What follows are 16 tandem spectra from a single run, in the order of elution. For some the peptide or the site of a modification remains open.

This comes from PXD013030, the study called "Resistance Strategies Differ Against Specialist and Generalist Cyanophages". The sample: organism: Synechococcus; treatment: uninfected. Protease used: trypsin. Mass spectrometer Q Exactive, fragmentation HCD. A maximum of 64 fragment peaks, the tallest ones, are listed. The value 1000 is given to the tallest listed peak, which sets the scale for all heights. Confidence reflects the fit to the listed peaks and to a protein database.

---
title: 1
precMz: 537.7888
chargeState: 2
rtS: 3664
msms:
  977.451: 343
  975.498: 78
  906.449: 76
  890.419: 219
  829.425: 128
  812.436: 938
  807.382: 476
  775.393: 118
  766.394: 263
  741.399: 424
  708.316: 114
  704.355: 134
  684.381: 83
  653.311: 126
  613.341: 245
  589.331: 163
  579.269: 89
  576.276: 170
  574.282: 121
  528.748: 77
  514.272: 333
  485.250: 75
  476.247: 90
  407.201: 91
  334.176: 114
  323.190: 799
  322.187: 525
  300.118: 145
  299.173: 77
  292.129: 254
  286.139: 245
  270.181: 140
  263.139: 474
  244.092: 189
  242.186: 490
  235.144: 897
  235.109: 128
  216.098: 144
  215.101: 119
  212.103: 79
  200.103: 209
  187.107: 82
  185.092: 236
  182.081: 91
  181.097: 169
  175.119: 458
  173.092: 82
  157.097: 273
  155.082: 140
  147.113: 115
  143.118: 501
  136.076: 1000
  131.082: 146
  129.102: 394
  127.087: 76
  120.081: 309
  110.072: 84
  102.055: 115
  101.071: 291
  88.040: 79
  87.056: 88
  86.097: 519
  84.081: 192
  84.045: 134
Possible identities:
* VYAGAVGQGPR: almost certain
Chemical formula: C47H75N15O14
Peak labels: 84.045 -> immonium Q-NH3, 101.071 -> immonium Q, 136.076 -> immonium Y, 175.119 -> y1, 200.103 -> internal AGA, 235.144 -> a2, 263.139 -> b2, 292.129 -> internal YAG, 299.173 -> internal AGAV, 334.176 -> b3, 514.272 -> y5, 613.341 -> y6, 684.381 -> y7, 741.399 -> y8, 812.436 -> y9, 975.498 -> y10

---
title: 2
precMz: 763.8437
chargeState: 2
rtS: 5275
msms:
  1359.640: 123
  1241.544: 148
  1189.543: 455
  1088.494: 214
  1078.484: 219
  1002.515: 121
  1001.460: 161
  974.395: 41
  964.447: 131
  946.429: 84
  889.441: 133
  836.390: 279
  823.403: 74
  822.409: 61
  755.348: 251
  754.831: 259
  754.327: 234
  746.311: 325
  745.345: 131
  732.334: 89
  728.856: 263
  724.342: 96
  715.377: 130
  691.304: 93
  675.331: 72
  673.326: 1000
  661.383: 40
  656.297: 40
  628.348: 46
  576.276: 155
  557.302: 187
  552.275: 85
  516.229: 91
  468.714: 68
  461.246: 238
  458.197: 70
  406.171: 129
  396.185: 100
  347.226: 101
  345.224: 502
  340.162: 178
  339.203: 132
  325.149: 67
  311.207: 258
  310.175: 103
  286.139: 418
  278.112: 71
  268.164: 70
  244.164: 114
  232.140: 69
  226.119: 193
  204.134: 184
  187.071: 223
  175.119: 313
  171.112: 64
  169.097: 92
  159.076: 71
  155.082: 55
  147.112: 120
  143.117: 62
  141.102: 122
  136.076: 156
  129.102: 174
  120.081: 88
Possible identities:
* ERGDAAVC[Carbamidomethyl]DFTER selected as M+1: less likely
Peak labels: 120.081 -> immonium F, 175.119 -> y1, 458.197 -> b4, 552.275 -> y4, 754.327 -> precursor-H2O^2, 754.831 -> precursor-NH3^2, 974.395 -> b9

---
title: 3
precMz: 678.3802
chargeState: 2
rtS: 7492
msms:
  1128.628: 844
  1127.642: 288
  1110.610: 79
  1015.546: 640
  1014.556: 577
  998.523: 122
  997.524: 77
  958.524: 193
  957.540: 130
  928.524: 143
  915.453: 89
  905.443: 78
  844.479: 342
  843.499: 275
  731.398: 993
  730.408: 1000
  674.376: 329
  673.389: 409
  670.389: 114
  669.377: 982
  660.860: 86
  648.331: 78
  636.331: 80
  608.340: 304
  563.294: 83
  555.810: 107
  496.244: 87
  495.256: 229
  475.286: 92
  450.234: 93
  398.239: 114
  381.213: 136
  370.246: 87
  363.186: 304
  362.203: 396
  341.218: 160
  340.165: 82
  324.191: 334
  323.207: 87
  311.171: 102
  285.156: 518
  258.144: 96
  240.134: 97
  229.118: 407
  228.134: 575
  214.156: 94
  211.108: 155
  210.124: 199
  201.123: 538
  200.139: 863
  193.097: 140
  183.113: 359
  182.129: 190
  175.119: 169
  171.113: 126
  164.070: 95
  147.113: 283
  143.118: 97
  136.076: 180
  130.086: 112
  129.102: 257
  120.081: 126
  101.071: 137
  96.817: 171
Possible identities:
* QVLGN[Deamidated]LGPTISQK: highly likely
Chemical formula: C59H102N16O20
Peak labels: 101.071 -> a1, 129.102 -> y1-H2O, 130.086 -> y1-NH3, 143.118 -> internal LG-CO, 147.113 -> y1, 171.113 -> internal LG, 183.113 -> internal IS-H2O, 200.139 -> a2, 201.123 -> internal IS, 210.124 -> b2-H2O, 211.108 -> b2-NH3, 228.134 -> b2, 229.118 -> internal N[Deamidated]L, 258.144 -> y2-NH3, 323.207 -> b3-H2O, 324.191 -> b3-NH3, 341.218 -> b3, 362.203 -> y3, 370.246 -> a4, 381.213 -> b4-NH3, 398.239 -> b4, 475.286 -> y4, 495.256 -> b5-H2O, 496.244 -> b5-NH3, 555.810 -> y11-H2O^2, 608.340 -> b6-H2O, 669.377 -> precursor-H2O^2, 673.389 -> y6, 730.408 -> y7, 843.499 -> y8, 958.524 -> y9, 997.524 -> y10-H2O, 998.523 -> y10-NH3, 1015.546 -> y10, 1110.610 -> y11-H2O, 1128.628 -> y11

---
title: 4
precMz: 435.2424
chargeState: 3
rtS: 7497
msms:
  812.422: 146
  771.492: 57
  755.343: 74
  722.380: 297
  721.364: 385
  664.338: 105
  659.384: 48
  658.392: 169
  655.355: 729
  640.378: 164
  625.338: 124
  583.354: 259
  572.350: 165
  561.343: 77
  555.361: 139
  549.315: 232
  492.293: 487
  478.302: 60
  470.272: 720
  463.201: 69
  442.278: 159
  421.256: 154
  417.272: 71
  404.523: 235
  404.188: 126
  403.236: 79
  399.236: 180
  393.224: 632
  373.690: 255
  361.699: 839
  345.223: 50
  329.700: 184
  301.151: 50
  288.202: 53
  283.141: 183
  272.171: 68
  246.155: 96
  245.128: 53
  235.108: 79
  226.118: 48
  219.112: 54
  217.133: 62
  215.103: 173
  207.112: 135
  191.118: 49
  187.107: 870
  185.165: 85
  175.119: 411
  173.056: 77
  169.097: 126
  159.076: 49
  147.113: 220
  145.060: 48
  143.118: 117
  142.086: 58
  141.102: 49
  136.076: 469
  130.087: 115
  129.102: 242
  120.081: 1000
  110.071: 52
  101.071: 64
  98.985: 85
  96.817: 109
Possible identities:
* RLEALGN[Deamidated]GVFAR: almost certain
Chemical formula: C57H94N18O17
Peak labels: 120.081 -> immonium F, 175.119 -> y1, 191.118 -> b3-H2O^2, 246.155 -> y2, 393.224 -> y3, 399.236 -> b3, 442.278 -> a4, 470.272 -> b4, 492.293 -> y4, 549.315 -> y5, 555.361 -> a5, 583.354 -> b5, 640.378 -> b6, 664.338 -> y6, 721.364 -> y7, 812.422 -> b8

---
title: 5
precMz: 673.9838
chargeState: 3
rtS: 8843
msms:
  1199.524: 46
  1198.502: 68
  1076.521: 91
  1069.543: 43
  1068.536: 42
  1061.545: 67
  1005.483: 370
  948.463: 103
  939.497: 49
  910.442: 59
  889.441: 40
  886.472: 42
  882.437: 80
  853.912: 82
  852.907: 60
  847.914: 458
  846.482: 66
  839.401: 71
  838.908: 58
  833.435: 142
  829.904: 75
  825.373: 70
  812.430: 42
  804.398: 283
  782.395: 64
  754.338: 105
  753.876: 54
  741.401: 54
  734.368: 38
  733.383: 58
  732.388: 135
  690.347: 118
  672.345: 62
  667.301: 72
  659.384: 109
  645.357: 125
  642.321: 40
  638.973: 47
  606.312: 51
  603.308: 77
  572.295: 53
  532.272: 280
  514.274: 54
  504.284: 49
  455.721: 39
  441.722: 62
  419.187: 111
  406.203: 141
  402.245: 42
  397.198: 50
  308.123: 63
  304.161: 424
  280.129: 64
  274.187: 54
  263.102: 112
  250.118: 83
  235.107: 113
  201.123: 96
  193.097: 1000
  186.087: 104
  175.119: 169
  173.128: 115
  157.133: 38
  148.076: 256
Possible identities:
* LTN[Deamidated]RFDYDGDYGTVLNR: about even
Peak labels: 175.119 -> y1, 402.245 -> y3, 659.384 -> y6, 1198.502 -> b10

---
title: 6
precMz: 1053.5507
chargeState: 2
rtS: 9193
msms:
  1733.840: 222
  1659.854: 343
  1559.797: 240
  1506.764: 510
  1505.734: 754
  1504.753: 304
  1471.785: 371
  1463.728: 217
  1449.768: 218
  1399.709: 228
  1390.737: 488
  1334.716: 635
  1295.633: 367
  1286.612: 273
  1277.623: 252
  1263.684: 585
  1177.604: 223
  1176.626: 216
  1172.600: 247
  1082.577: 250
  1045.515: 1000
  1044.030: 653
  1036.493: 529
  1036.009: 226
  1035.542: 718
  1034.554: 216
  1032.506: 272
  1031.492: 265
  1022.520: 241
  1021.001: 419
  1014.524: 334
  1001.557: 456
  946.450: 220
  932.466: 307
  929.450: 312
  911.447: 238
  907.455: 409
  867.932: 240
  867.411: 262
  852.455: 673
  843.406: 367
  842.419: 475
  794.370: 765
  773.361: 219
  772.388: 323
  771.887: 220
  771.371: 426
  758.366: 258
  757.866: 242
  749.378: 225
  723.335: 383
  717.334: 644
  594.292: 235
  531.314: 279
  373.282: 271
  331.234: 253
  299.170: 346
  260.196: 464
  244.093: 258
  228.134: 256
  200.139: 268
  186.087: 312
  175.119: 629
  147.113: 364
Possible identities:
* ANLFTSHASTTTQTAAEILK selected as M+1: almost certain
Chemical formula: C91H149N25O32
Peak labels: 147.113 -> y1, 186.087 -> b2, 260.196 -> y2, 299.170 -> b3, 373.282 -> y3, 757.866 -> b15-H2O^2, 758.366 -> b15-NH3^2, 771.371 -> b7, 842.419 -> b8, 911.447 -> b9-H2O, 929.450 -> b9, 1044.030 -> precursor-H2O^2, 1176.626 -> y11, 1263.684 -> y12, 1334.716 -> y13, 1471.785 -> y14, 1659.854 -> y16

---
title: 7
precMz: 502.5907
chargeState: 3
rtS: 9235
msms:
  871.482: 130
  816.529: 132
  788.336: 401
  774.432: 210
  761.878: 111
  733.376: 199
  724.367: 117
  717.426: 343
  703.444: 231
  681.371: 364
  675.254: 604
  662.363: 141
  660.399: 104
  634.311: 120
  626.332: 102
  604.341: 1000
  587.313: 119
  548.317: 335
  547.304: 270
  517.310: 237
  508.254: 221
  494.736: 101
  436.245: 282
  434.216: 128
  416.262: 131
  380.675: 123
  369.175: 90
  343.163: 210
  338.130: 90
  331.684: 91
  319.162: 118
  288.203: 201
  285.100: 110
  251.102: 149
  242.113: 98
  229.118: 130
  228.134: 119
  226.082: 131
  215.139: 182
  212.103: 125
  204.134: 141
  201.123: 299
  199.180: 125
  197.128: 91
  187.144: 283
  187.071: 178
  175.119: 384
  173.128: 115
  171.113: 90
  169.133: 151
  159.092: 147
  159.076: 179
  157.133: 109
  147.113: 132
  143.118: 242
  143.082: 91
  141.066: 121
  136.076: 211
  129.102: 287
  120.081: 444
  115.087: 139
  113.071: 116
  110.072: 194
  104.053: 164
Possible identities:
* M[Oxidation]HFQDIISTLQR selected as M+1: highly likely
Chemical formula: C65H105N19O20S
Peak labels: 104.053 -> immonium M, 110.072 -> immonium H, 120.081 -> immonium F, 175.119 -> y1, 285.100 -> b2, 338.130 -> b5^2, 416.262 -> y3, 494.736 -> b8^2, 517.310 -> y4, 587.313 -> y5-NH3, 604.341 -> y5, 675.254 -> b5, 717.426 -> y6, 788.336 -> b6

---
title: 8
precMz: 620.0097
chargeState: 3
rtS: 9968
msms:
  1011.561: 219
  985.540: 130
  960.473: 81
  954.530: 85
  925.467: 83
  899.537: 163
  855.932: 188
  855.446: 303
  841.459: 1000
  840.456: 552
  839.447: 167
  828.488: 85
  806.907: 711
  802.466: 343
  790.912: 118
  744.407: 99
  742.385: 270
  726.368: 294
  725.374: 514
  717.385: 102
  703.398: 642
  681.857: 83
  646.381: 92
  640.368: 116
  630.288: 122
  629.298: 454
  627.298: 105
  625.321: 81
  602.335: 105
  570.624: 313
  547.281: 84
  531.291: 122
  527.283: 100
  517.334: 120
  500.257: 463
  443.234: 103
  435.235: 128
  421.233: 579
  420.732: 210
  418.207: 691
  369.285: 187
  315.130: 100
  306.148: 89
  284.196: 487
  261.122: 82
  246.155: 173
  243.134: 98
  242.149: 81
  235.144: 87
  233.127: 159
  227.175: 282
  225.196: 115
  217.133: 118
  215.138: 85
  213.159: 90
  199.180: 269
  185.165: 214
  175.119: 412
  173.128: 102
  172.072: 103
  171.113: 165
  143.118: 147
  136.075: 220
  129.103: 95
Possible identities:
* LVDAQITN[Deamidated]SIVGEGSILK: more likely than not
Peak labels: 129.103 -> y1-H2O, 185.165 -> a2, 213.159 -> b2, 517.334 -> y5, 527.283 -> b5, 640.368 -> b6, 646.381 -> y6, 703.398 -> y7, 802.466 -> y8, 925.467 -> b9-H2O

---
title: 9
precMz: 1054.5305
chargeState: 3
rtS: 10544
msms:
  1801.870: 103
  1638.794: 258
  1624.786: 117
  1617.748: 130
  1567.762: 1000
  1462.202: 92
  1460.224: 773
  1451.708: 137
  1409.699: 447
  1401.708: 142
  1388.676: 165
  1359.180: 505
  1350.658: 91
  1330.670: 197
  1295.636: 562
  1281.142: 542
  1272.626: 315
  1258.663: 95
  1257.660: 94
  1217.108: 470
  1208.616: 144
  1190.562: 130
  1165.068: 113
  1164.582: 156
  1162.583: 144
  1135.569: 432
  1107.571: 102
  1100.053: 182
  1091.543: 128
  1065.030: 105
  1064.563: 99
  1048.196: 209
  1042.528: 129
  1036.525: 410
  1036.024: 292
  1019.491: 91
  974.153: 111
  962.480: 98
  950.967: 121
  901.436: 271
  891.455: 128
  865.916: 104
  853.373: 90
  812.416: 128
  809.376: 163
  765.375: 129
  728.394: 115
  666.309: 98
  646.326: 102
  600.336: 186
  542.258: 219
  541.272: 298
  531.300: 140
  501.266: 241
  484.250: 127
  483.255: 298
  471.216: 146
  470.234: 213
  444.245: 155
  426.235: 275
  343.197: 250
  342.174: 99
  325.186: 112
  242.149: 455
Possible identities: unknown

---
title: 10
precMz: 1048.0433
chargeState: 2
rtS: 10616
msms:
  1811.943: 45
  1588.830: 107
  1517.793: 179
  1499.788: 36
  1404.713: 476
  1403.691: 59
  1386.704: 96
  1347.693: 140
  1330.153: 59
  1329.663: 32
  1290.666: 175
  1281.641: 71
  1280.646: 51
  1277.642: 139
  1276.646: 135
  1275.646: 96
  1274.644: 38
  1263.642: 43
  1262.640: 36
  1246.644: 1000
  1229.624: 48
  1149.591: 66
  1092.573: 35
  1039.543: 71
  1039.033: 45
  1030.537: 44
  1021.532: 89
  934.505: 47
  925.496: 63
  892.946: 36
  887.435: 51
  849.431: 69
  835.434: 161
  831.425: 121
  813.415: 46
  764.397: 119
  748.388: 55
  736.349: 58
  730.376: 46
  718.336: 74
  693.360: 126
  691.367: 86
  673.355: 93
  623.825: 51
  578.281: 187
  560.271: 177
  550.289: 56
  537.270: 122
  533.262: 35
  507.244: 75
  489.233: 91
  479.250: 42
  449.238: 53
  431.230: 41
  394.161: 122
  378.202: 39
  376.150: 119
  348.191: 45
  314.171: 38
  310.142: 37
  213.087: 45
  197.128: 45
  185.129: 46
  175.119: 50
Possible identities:
* ETYLALGTPGASVAAGVNLM[Dioxidation]K: highly likely
Chemical formula: C91H151N23O31S
Peak labels: 185.129 -> internal LA, 213.087 -> b2-H2O, 310.142 -> y2, 348.191 -> internal YLA, 376.150 -> b3-H2O, 378.202 -> internal TYL, 394.161 -> b3, 449.238 -> internal TYLA, 479.250 -> a4, 489.233 -> b4-H2O, 507.244 -> b4, 537.270 -> y4, 550.289 -> a5, 560.271 -> b5-H2O, 578.281 -> b5, 623.825 -> y13^2, 673.355 -> b6-H2O, 691.367 -> b6, 693.360 -> y6, 730.376 -> b7-H2O, 748.388 -> b7, 764.397 -> y7, 831.425 -> b8-H2O, 835.434 -> y8, 849.431 -> b8, 934.505 -> y9, 1021.532 -> y10, 1039.033 -> precursor-H2O^2, 1039.543 -> precursor-H2O^2 M+1, 1092.573 -> y11, 1149.591 -> y12, 1229.624 -> y13-NH3, 1246.644 -> y13, 1347.693 -> y14, 1386.704 -> y15-H2O, 1404.713 -> y15, 1499.788 -> y16-H2O, 1517.793 -> y16, 1588.830 -> y17

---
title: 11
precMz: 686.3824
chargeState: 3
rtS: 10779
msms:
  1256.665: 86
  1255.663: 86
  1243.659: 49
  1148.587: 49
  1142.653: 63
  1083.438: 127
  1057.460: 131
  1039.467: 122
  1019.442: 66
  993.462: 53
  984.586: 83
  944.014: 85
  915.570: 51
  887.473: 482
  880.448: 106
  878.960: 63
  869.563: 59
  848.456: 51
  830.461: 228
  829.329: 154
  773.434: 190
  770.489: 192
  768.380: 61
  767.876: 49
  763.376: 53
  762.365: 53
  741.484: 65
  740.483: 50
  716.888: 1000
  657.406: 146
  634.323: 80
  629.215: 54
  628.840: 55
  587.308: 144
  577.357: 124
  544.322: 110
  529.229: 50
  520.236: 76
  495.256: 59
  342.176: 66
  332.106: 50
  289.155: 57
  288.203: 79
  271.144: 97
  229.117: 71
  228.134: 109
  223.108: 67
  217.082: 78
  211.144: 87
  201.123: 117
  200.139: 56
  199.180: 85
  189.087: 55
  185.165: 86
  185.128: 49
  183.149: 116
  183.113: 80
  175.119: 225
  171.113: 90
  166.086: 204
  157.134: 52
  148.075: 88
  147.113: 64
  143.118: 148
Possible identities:
* GLINNLPLYRP[Oxidation]GISPNFR: less likely
Peak labels: 143.118 -> a2, 171.113 -> b2, 175.119 -> y1, 342.176 -> internal INN, 495.256 -> b5-NH3, 716.888 -> y12^2, 773.434 -> y13^2, 878.960 -> y15-NH3^2, 887.473 -> y15^2, 944.014 -> y16^2

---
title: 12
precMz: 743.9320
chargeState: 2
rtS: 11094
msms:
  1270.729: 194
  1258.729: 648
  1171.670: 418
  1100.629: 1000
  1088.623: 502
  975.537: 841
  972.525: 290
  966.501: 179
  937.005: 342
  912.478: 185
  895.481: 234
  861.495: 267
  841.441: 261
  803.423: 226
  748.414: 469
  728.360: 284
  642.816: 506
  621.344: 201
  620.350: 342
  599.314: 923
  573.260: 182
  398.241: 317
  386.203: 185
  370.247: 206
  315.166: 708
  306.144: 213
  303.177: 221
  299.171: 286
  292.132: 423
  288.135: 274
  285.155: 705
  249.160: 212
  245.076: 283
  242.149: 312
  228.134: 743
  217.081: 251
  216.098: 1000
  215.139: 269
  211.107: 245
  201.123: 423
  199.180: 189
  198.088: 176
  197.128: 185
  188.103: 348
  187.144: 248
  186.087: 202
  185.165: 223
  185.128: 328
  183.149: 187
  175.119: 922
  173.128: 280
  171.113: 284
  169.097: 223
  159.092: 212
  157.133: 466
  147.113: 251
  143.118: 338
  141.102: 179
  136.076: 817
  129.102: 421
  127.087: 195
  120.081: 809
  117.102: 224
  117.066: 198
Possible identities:
* VQGLINLQFAVQR selected as M+1: almost certain
Chemical formula: C67H112N20O18
Peak labels: 120.081 -> immonium F, 175.119 -> y1, 211.107 -> b2-NH3, 228.134 -> b2, 285.155 -> b3, 299.171 -> internal QGL, 303.177 -> y2, 370.247 -> a4, 398.241 -> b4, 620.350 -> y5, 748.414 -> y6, 861.495 -> y7, 975.537 -> y8, 1088.623 -> y9, 1258.729 -> y11

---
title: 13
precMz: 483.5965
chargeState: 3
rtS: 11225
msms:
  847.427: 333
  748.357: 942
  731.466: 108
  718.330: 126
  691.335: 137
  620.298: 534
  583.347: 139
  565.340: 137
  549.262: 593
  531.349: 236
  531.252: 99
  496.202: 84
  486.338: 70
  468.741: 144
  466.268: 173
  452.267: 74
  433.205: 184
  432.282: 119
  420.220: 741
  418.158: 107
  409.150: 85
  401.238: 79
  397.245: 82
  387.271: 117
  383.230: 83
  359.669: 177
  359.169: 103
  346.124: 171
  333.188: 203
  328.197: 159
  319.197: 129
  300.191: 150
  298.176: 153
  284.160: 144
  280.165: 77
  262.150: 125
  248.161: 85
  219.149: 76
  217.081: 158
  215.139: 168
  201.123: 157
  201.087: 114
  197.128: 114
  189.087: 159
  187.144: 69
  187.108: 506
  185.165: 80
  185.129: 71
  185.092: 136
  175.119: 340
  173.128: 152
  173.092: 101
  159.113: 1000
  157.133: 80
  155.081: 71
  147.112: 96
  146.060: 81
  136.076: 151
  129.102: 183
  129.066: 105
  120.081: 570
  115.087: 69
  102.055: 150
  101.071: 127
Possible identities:
* SEEIAWSIVIATK selected as M+2: highly likely
Chemical formula: C66H107N15O21
Peak labels: 102.055 -> immonium E, 129.102 -> y1-H2O, 147.112 -> y1, 189.087 -> a2, 217.081 -> b2, 248.161 -> y2, 319.197 -> y3, 346.124 -> b3, 432.282 -> y4, 531.349 -> y5, 731.466 -> y7

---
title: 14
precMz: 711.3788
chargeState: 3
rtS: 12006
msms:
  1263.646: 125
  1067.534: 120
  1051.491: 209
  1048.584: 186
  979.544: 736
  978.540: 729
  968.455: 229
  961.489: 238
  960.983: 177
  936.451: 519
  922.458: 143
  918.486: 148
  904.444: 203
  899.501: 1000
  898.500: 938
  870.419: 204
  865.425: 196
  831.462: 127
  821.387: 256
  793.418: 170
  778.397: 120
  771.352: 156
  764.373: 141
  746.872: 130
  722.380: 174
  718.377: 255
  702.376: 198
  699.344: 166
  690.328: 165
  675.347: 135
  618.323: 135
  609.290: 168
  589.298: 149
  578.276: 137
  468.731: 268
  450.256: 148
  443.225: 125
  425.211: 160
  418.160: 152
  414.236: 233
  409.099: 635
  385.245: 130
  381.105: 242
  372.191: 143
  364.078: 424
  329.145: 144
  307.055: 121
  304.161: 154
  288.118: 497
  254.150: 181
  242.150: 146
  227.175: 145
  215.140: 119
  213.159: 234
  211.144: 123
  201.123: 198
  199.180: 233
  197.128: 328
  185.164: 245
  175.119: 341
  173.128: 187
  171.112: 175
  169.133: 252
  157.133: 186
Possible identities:
* AVVGSLGSSTAPWSISVLDER selected as M+1: more likely than not
Peak labels: 171.112 -> b2, 175.119 -> y1, 304.161 -> y2, 414.236 -> b5, 718.377 -> y6, 831.462 -> y7, 918.486 -> y8, 922.458 -> y18-H2O^2

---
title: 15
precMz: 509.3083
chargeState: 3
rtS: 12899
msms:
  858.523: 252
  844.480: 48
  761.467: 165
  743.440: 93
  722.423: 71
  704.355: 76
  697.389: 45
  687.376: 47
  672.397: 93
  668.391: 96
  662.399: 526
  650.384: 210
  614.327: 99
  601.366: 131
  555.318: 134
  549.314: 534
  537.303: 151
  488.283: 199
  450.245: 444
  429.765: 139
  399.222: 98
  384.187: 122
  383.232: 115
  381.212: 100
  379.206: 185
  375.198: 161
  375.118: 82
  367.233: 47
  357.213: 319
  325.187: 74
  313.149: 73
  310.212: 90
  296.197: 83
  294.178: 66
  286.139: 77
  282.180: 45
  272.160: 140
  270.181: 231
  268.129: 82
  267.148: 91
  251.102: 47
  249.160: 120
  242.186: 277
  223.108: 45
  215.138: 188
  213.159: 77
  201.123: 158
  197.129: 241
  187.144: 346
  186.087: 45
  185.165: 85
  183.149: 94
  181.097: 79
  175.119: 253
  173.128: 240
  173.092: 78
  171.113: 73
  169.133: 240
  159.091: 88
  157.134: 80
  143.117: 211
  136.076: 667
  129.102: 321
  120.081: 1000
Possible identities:
* [Carbamidomethyl]-VISPTLPVIVAFGR: more likely than not
Peak labels: 120.081 -> immonium F, 129.102 -> a1, 143.117 -> internal VA-CO, 169.133 -> internal PV-CO, 171.113 -> internal VA, 173.128 -> internal IS-CO, 175.119 -> y1, 185.165 -> internal VI-CO, 187.144 -> internal TL-CO, 197.129 -> internal PV, 201.123 -> internal IS, 213.159 -> internal VI, 215.138 -> internal TL, 242.186 -> a2, 268.129 -> internal SPT-H2O, 270.181 -> b2, 286.139 -> internal SPT, 310.212 -> internal LPV, 357.213 -> b3, 379.206 -> y3, 399.222 -> internal ISPT, 429.765 -> y8^2, 450.245 -> y4, 537.303 -> b5-H2O, 549.314 -> y5, 555.318 -> b5, 650.384 -> b6-H2O, 662.399 -> y6, 668.391 -> b6, 761.467 -> y7, 858.523 -> y8

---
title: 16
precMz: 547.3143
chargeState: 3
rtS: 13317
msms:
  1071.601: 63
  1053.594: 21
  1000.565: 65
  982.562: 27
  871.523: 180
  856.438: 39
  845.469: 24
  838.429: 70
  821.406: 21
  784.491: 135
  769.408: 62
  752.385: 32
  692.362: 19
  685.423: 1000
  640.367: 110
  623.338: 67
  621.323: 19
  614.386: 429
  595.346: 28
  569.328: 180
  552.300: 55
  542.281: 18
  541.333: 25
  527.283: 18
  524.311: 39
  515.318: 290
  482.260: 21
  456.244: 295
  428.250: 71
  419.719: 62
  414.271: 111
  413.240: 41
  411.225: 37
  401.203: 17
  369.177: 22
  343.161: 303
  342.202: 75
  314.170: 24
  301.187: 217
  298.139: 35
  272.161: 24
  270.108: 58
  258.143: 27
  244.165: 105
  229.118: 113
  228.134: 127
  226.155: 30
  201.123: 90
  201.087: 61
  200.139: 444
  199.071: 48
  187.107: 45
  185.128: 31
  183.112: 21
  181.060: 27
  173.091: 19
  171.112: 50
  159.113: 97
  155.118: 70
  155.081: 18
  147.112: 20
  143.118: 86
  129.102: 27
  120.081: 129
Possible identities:
* [Carbamidomethyl]-GIDILAESVAVTLGPK: about even
* GID[Carbamidomethyl]ILAESVAVTLGPK: less likely
Same sequence; the site is what is uncertain.
Peak labels under the best match: 129.102 -> y1-H2O, 143.118 -> internal VA-CO, 147.112 -> y1, 155.081 -> internal GP, 159.113 -> internal SV-CO, 171.112 -> internal VA, 173.091 -> internal AE-CO, 183.112 -> internal VT-H2O, 185.128 -> internal LA, 187.107 -> internal SV, 200.139 -> a2, 201.087 -> internal AE, 201.123 -> internal VT, 226.155 -> y2-H2O, 228.134 -> b2, 229.118 -> internal ID, 244.165 -> y2, 258.143 -> internal SVA, 272.161 -> internal AVT, 301.187 -> y3, 314.170 -> internal LAE, 342.202 -> internal IDI, 343.161 -> b3, 401.203 -> internal LAES, 413.240 -> internal DILA, 414.271 -> y4, 428.250 -> a4, 456.244 -> b4, 515.318 -> y5, 541.333 -> a5, 569.328 -> b5, 614.386 -> y6, 640.367 -> b6, 685.423 -> y7, 769.408 -> b7, 784.491 -> y8, 838.429 -> b8-H2O, 856.438 -> b8, 871.523 -> y9, 982.562 -> y10-H2O, 1000.565 -> y10, 1053.594 -> y11-H2O, 1071.601 -> y11